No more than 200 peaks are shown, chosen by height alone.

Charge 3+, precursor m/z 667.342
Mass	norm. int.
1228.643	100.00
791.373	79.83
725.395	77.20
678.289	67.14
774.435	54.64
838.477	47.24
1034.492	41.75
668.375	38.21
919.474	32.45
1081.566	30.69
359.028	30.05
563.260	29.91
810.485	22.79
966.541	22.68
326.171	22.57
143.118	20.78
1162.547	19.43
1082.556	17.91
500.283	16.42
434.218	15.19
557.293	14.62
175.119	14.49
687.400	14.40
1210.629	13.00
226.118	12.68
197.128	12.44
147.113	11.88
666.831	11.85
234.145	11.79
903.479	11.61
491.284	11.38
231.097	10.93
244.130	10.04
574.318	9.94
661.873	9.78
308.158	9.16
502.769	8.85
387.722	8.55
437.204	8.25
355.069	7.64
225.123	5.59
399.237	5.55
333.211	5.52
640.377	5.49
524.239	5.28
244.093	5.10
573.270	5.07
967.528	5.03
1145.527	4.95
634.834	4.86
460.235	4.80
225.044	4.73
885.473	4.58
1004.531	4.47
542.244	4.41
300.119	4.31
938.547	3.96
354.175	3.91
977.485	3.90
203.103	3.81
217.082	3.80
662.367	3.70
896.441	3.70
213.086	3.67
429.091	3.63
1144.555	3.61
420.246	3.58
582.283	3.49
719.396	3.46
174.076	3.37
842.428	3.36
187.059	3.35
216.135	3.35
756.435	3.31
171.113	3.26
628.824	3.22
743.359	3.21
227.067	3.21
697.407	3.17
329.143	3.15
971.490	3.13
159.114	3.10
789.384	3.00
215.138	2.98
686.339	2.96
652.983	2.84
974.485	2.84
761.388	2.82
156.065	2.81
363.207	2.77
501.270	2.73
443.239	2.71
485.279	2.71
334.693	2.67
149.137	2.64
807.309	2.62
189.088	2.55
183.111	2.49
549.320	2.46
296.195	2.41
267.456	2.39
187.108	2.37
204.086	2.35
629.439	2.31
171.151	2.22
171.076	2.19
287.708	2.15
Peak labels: 143.118 (internal GL-CO); 171.113 (internal GL); 175.119 (y(1)); 203.103 (internal ET-CO); 213.086 (internal ET-H2O); 216.135 (internal DK-CO); 226.118 (internal PAG); 231.097 (internal ET); 244.093 (internal QD); 244.130 (internal DK); 326.171 (b(6)-NH3++); 334.693 (b(6)++); 363.207 (b(7)++); 399.237 (b(3)); 434.218 (y(3)); 460.235 (y(7)++); 500.283 (b(4)); 563.260 (y(4)); 573.270 (y(9)-NH3++); 661.873 (b(12)++); 678.289 (y(5)); 719.396 (b(13)++); 725.395 (b(7)); 791.373 (y(6)); 810.485 (a(8)); 838.477 (b(8)); 919.474 (y(7)); 938.547 (a(9)); 966.541 (b(9)); 1034.492 (y(8)); 1081.566 (b(10)); 1144.555 (y(9)-H2O); 1145.527 (y(9)-NH3); 1162.547 (y(9))
Shortlist:
* RLETPAGLQDKIDEC[+57.0215]VR, probability 0.90
Backbone bonds with an ion: 12 of 16

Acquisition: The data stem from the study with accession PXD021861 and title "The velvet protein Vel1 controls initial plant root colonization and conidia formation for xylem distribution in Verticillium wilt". Species: Verticillium dahliae JR2. Conditions of this sample: strain: JR2; material: mycelium; medium: potato dextrose medium; time: 72 h growth; extract: GFP-Trap affinity pull-down. Protease for the digest: trypsin. Measured on Q Exactive HF. Fragment peaks have been charge-reduced to 1+ wherever their charge could be determined.